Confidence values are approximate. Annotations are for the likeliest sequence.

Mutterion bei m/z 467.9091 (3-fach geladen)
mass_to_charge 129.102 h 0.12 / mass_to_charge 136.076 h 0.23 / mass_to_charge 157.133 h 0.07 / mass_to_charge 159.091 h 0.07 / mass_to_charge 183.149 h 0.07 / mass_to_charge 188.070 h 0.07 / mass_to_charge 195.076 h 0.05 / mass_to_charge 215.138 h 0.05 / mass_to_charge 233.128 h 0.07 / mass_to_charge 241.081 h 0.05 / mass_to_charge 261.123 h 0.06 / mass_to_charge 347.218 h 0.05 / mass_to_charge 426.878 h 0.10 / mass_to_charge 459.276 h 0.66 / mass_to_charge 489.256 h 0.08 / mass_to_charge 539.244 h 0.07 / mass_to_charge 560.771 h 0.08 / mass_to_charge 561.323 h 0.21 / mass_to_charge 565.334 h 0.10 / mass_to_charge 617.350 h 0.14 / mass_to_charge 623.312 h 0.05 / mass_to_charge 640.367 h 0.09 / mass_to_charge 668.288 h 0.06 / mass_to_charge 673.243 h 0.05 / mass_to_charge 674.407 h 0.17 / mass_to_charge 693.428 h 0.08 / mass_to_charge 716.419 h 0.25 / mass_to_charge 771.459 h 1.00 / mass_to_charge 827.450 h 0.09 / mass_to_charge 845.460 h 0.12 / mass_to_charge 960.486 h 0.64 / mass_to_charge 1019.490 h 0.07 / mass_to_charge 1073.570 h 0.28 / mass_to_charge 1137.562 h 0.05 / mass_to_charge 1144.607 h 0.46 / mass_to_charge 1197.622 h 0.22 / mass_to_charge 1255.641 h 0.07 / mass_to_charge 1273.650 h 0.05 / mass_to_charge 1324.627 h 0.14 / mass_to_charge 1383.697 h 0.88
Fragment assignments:
- 960.49: y7
- 1144.61: y9
- 1073.57: y8
- 716.42: y5
- 1197.62: b10
- 617.35: y4
- 845.46: y6
- 827.45: y6-H2O
- 489.26: y3
- 159.09: immonium W
- 539.24: b5-H2O
- 1255.64: y10-H2O
- 668.29: b6-H2O
- 241.08: b2-NH3
- 1273.65: y10
Best hit: QEAIDEVKRQW
Estimated probability: 99%
Elemental formula: C61H96N18O20
Intensity explained: 37%
Bond coverage: 9 of 10
Protein match: Rab GTPase-binding effector protein 1 (RABEP1, Q15276)
Position in protein: 100-110
Measured neutral mass: 1400.705 Da
Order taken from the database: R9-Q10

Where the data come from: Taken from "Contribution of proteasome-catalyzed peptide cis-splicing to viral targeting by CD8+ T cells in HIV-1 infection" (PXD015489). The sample comes from Homo sapiens. The sample: strain: C8166; material: T cell line cells; treatment: HIV-1 IIIB infection; extract: HLA class I-bound peptides (W6/32 immunoprecipitation). The samples were not digested with a protease. The instrument in this experiment was Orbitrap Fusion Lumos.